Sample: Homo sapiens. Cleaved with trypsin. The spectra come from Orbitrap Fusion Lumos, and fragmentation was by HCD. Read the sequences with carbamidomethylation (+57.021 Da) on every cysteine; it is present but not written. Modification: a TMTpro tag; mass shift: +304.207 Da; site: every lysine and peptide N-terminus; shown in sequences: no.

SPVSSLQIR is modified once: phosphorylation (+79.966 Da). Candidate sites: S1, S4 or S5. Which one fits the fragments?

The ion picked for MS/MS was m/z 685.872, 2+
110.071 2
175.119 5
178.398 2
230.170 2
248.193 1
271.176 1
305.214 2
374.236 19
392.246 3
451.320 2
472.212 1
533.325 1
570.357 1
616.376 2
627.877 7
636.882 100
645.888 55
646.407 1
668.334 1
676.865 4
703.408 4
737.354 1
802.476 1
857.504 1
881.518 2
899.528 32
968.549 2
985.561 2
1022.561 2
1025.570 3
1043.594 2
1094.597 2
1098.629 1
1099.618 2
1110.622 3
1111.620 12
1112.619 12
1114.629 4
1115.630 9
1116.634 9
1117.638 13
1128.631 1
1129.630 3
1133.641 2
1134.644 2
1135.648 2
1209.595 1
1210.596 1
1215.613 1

Localized to S1: S(ph)PVSSLQIR. Modification at S1 explains y6 at 703.408, y7 at 802.476 and y8 at 899.528; modification at S4 does not. With the modification on S1 there is a fit to y5 at 616.376, y6 at 703.408 and y8 at 899.528; with it on S5 there is not.

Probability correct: 99%
Fragment ions:
175.119 → y1
271.176 → y2-NH3
305.214 → whole tag
472.212 → b1
570.357 → b3-H3PO4
616.376 → y5
636.882 → precursor-H3PO4^2
668.334 → b3
676.865 → precursor-H2O^2
703.408 → y6
737.354 → b4-H2O
802.476 → y7
857.504 → b6-H3PO4
881.518 → y8-H2O
899.528 → y8
985.561 → b7-H3PO4